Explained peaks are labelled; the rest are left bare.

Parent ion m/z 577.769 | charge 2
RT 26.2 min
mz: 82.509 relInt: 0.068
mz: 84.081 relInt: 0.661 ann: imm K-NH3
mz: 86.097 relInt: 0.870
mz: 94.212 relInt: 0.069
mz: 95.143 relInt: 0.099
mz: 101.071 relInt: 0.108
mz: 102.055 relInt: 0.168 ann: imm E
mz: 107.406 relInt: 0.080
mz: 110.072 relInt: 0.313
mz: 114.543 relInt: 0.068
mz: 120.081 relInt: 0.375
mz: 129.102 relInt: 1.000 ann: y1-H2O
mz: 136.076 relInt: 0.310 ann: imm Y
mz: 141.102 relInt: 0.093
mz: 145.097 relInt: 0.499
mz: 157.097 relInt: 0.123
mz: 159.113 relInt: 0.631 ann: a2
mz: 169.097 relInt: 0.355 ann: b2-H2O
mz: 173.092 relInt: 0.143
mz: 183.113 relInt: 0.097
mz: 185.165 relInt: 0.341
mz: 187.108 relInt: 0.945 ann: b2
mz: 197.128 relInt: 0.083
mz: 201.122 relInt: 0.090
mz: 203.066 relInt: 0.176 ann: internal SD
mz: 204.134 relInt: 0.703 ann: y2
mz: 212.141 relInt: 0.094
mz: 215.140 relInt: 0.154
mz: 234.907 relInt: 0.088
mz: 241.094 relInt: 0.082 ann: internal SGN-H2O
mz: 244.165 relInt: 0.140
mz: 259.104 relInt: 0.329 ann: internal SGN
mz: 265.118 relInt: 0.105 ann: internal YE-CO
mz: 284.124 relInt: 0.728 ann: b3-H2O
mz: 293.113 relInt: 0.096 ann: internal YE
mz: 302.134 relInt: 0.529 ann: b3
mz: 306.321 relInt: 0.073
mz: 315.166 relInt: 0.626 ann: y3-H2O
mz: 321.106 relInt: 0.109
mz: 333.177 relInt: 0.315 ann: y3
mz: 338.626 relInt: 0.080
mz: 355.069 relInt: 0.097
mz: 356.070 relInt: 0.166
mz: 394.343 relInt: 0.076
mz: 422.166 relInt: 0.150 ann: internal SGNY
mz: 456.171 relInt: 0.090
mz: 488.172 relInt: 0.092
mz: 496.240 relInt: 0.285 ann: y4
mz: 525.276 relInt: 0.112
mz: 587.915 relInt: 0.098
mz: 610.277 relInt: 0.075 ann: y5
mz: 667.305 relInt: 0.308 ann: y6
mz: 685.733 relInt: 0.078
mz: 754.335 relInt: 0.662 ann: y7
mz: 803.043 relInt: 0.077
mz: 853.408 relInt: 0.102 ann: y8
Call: VSDVSGNYEGK
Confidence in the match: 0.99
Modified residues: none; Monoisotopic mass: 1153.5251 Da; Explained intensity: 65%; Bond coverage: 8 of 10; From protein: Clustered mitochondria protein 1 (CLU1, Q03690); Residues: 433-443; Organism: Saccharomyces cerevisiae; Precursor neutral mass: 1153.523 Da; Specificity: one end was not made by the enzyme; Stretches of unproven order: V1-S2, G10-K11

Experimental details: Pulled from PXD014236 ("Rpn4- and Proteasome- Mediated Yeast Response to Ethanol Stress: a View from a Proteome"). The sample was sourced from Saccharomyces cerevisiae. Recorded for this sample: medium: YPD. The protein sample was treated with trypsin for digestion. The mass spectrometer was Q Exactive HF.